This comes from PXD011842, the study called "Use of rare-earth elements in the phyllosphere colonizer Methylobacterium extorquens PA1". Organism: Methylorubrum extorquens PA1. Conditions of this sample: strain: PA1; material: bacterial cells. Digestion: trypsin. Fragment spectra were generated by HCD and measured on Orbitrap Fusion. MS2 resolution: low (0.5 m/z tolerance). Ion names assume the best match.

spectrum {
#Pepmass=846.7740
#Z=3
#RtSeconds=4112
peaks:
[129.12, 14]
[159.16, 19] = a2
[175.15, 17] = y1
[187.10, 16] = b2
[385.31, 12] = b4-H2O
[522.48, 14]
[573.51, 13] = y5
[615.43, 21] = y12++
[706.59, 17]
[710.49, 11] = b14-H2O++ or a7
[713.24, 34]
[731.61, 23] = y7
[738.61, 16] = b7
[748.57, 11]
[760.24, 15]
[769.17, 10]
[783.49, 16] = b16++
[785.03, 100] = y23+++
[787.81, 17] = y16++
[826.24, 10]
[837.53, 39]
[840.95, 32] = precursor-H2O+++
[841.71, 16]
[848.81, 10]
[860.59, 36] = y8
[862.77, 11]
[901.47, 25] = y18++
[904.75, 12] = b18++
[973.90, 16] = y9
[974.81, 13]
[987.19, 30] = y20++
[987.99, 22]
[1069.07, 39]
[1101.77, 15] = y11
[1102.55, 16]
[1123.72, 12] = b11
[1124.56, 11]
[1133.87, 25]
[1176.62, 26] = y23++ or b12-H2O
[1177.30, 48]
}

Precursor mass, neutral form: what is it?
Mass (neutral) 2537.300 Da, computed as (m/z − 1.00728) × 3.

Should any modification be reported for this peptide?
None to report.

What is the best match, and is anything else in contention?
SVSEYGDKVSAADKGAIESAITALR
P(correct): 0.99

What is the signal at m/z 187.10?
Assignment for m/z 187.10: b2, i.e. the first 2 residues (SV), charge 1+.

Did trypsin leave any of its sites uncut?
2 (after K8 and K14).

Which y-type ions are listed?
y1, y5, y7, y8, y9, y11, y12, y16, y18, y20 and y23.

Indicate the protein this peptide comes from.
Chaperone protein DnaK (dnaK, A9W6R7), residues 544 to 568.